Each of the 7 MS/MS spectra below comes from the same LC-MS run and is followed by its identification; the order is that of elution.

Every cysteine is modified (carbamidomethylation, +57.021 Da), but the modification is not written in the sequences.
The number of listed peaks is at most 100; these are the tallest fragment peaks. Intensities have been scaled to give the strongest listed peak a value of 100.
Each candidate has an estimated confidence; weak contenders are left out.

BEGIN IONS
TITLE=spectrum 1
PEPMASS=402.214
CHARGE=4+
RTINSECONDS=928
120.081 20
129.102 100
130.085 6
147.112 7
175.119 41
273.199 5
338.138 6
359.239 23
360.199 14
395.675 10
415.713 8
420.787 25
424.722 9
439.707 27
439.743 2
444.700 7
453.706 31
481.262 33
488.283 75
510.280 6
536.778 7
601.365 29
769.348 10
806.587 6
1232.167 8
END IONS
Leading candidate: SKDTHEAHVIEAIR (high, 90%)
Molecular formula: C68H112N22O23
Explained intensity: 43%
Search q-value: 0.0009
Protein's organism: Phaeodactylum tricornutum
Measured neutral mass: 1604.827 Da
Fragment matches: y(4)+ 488.28 | y(1)+ 175.12 | b(8)++ 453.71 | y(5)+ 601.37 | y(3)+ 359.24 | b(7)+ 769.35 | b(8)-H2O++ 444.70 | y(9)-H2O++ 510.28

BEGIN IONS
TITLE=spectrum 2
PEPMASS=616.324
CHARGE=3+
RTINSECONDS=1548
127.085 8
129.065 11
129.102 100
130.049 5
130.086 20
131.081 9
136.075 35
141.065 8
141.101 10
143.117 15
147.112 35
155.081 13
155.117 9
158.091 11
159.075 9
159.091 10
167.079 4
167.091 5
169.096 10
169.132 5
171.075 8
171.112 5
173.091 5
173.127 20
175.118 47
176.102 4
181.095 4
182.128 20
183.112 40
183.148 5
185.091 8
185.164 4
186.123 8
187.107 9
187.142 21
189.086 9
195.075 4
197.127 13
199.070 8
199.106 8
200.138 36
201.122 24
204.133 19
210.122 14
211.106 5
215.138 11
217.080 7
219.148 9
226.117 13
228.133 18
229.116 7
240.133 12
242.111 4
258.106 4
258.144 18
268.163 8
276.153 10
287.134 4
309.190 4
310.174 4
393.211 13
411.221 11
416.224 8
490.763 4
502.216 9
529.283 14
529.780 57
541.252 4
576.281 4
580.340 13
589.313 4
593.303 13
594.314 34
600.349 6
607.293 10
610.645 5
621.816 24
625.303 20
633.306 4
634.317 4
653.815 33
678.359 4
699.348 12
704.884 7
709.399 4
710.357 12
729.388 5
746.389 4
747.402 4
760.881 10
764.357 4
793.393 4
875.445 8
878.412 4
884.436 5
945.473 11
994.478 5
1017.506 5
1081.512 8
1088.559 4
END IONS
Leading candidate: QVVTLGPASSNKEM[Oxidation]IEK (very high, 99%)
Molecular formula: C78H135N21O28S
Explained intensity: 36%
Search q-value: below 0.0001
Measured neutral mass: 1845.950 Da
Fragment matches: y(1)-H2O+ 129.10 | a(2)+ 200.14 | y(1)+ 147.11 | y(12)++ 653.82 | y(12)-CH4SO++ 621.82 | y(11)++ 625.30 | y(1)-NH3+ 130.09 | b(2)+ 228.13 | y(2)-H2O+ 258.14 | b(2)-H2O+ 210.12 | b(6)-H2O+ 580.34 | internal GPA 226.12 | y(11)-CH4SO++ 593.30 | y(13)++ 710.36 | b(4)-NH3+ 411.22 | y(2)+ 276.15 | y(14)++ 760.88 | internal LGP 268.16 | y(9)+ 1081.51 | y(8)+ 994.48 | precursor-NH3+++ 610.65 | b(2)-NH3+ 211.11 | b(3)-H2O+ 309.19 | b(3)-NH3+ 310.17 | y(13)-CH4SO++ 678.36

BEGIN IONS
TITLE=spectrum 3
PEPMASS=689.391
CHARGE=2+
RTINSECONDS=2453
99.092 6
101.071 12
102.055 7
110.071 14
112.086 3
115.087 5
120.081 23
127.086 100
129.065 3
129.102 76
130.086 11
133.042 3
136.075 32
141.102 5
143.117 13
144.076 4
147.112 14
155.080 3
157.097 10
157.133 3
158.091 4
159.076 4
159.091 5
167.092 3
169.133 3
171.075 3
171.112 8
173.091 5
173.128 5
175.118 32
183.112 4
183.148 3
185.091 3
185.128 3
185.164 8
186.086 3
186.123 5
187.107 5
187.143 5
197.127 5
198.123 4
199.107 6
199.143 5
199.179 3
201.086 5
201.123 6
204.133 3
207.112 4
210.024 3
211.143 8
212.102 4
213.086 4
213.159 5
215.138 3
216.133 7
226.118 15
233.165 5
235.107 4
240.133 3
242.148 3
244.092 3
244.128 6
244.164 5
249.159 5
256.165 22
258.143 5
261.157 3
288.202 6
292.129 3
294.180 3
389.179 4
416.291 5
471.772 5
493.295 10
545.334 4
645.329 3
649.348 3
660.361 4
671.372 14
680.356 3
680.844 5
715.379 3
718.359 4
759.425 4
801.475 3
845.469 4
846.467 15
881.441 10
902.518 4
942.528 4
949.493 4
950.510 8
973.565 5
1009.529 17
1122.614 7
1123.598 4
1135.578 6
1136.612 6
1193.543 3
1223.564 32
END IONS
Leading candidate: GVVLYSVDELRK (very high, 99%)
Molecular formula: C62H104N16O19
Explained intensity: 28%
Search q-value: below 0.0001
Protein's organism: Phaeodactylum tricornutum
Measured neutral mass: 1376.767 Da
Fragment matches: a(2)+ 129.10 | imm Y 136.08 | b(3)+ 256.17 | y(8)+ 1009.53 | y(7)+ 846.47 | y(1)+ 147.11 | y(1)-NH3+ 130.09 | b(2)+ 157.10 | imm E 102.06 | y(9)+ 1122.61 | y(3)+ 416.29 | y(5)+ 660.36 | y(4)+ 545.33 | y(6)+ 759.43 | imm R-NH3 112.09

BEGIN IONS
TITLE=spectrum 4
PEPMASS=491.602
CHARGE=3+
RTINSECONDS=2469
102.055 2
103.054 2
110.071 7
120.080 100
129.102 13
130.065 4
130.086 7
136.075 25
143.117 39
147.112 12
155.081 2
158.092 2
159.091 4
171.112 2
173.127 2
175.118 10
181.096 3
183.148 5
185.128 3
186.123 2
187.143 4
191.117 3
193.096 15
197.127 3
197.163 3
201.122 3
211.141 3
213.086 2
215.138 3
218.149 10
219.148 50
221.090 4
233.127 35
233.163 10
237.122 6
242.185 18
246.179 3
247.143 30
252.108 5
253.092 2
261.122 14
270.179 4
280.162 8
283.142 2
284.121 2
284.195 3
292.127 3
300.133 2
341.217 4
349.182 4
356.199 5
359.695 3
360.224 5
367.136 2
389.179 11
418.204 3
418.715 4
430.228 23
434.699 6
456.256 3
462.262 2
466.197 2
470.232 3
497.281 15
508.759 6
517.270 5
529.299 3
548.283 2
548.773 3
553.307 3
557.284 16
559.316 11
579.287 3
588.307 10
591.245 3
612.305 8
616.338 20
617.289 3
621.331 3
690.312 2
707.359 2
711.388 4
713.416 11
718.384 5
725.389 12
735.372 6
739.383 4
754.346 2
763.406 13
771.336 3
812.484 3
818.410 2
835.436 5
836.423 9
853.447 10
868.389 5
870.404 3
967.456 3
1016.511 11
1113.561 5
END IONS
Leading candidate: VFIPYQIDHNVK (very high, 99%)
Molecular formula: C70H105N17O18
Explained intensity: 55%
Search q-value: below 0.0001
Protein's organism: Phaeodactylum tricornutum
Measured neutral mass: 1471.784 Da
Fragment matches: imm F 120.08 | a(2)+ 219.15 | internal PY-CO 233.13 | b(2)+ 247.14 | imm Y 136.08 | b(9)++ 557.28 | y(4)+ 497.28 | internal PY 261.12 | y(1)-H2O+ 129.10 | y(6)+ 725.39 | y(1)+ 147.11 | internal PYQ 389.18 | y(8)+ 1016.51 | y(7)+ 853.45 | y(7)-NH3+ 836.42 | y(5)+ 612.31 | y(1)-NH3+ 130.09 | imm H 110.07 | y(8)++ 508.76 | b(3)+ 360.22 | b(9)+ 1113.56 | internal HN 252.11 | internal IP-CO 183.15 | y(7)-H2O+ 835.44 | y(7)-NH3++ 418.72 | internal IP 211.14 | internal YQ 292.13 | b(9)-NH3++ 548.77 | internal PYQID 617.29 | y(2)+ 246.18 | internal PYQIDH 754.35 | b(9)-H2O++ 548.28 | internal DHN 367.14 | internal DH 253.09

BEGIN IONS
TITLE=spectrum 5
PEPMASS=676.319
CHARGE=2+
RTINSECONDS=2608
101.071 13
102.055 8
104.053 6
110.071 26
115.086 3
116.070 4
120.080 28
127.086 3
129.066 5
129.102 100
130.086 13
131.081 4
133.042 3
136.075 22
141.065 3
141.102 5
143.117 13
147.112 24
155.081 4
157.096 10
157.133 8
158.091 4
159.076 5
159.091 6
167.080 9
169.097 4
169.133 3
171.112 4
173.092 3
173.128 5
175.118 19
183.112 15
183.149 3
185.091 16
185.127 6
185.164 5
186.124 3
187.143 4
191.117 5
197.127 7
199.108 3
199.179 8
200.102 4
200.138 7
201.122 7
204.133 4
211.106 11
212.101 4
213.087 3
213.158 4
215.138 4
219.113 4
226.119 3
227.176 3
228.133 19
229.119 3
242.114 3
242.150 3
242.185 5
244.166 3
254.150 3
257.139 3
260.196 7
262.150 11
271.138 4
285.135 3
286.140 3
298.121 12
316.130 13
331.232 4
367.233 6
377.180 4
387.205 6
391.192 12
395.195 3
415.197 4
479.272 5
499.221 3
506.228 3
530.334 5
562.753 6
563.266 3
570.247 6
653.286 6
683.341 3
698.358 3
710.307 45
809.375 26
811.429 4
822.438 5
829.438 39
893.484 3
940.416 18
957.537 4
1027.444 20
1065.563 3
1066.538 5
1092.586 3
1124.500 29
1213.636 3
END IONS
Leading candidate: LNPSMVGFDESR (very high, 99%)
Molecular formula: C57H90N16O20S
Explained intensity: 35%
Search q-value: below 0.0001
Protein's organism: Phaeodactylum tricornutum
Measured neutral mass: 1350.623 Da
Fragment matches: y(6)+ 710.31 | y(10)+ 1124.50 | imm F 120.08 | y(7)+ 809.38 | y(9)+ 1027.44 | y(1)+ 175.12 | b(2)+ 228.13 | y(8)+ 940.42 | internal PSM 316.13 | internal PSM-H2O 298.12 | y(3)+ 391.19 | y(2)+ 262.15 | b(2)-NH3+ 211.11 | imm E 102.06 | a(2)+ 200.14 | y(10)++ 562.75 | imm M 104.05 | y(5)+ 653.29 | internal PSMV 415.20 | y(1)-NH3+ 158.09 | b(4)-NH3+ 395.20

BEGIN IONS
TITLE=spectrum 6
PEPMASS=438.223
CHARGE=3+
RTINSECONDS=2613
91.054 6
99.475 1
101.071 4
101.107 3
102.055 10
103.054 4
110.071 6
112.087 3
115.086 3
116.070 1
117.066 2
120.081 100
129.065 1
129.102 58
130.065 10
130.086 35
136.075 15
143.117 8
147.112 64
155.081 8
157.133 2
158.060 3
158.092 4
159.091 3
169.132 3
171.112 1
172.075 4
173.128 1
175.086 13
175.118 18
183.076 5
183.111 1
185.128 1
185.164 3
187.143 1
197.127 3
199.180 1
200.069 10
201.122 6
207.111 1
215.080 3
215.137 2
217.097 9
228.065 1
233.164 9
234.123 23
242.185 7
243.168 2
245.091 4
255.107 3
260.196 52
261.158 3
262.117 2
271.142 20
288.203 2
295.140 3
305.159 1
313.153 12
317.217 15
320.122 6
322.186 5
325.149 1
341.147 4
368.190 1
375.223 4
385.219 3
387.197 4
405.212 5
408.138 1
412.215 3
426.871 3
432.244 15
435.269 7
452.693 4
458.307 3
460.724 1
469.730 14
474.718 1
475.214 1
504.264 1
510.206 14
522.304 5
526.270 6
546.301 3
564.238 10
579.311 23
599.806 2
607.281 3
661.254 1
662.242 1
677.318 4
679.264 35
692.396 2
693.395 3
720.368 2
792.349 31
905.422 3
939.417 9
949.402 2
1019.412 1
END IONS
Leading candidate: NFLDRYEDLK (very high, 99%)
Molecular formula: C59H89N15O19
Explained intensity: 48%
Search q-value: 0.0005
Protein's organism: Phaeodactylum tricornutum
Measured neutral mass: 1311.647 Da
Fragment matches: imm F 120.08 | y(1)+ 147.11 | y(1)-H2O+ 129.10 | y(2)+ 260.20 | y(1)-NH3+ 130.09 | a(2)+ 234.12 | imm Y 136.08 | imm E 102.06 | internal DRYE 564.24 | y(2)-H2O+ 242.19 | y(8)++ 526.27 | y(3)+ 375.22 | b(2)-NH3+ 245.09 | imm K 101.11 | y(6)++ 412.22 | imm R-NH3 112.09 | internal LDR 385.22 | b(2)+ 262.12 | y(2)-NH3+ 243.17 | y(9)++ 599.81 | y(4)+ 504.26 | internal YED 408.14

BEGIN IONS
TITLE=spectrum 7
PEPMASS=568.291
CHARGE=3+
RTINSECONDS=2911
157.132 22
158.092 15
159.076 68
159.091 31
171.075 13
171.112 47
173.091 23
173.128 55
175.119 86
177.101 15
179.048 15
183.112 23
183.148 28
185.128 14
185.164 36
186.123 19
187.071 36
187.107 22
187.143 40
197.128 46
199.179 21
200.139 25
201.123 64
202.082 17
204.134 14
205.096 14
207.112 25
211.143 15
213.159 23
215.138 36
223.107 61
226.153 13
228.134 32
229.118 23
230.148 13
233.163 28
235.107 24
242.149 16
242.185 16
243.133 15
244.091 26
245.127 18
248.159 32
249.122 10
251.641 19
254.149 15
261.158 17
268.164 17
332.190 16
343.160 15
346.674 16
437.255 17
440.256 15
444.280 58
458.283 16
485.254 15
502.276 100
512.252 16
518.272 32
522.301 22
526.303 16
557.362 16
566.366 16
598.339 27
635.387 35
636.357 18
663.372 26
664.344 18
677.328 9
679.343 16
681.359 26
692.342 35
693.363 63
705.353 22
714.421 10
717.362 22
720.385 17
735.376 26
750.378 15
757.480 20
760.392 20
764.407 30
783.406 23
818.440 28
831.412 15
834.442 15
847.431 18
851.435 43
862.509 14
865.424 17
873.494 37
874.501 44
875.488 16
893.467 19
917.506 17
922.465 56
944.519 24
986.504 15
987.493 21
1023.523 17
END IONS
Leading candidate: GEGTSDVLALHEFVTK (high, 90%)
Molecular formula: C75H119N19O26
Explained intensity: 11%
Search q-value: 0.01
Protein's organism: Phaeodactylum tricornutum
Measured neutral mass: 1701.851 Da
Fragment matches: a(2)+ 159.08 | y(7)+ 873.49 | b(2)+ 187.07 | y(2)+ 248.16 | b(3)+ 244.09 | y(8)+ 944.52 | y(6)+ 760.39 | y(11)++ 636.36 | y(14)-NH3++ 750.38 | y(2)-H2O+ 230.15

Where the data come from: Sample: Phaeodactylum tricornutum. Experimental condition: material: cells. Cleaved with trypsin. The mass spectrometer was Q Exactive Plus.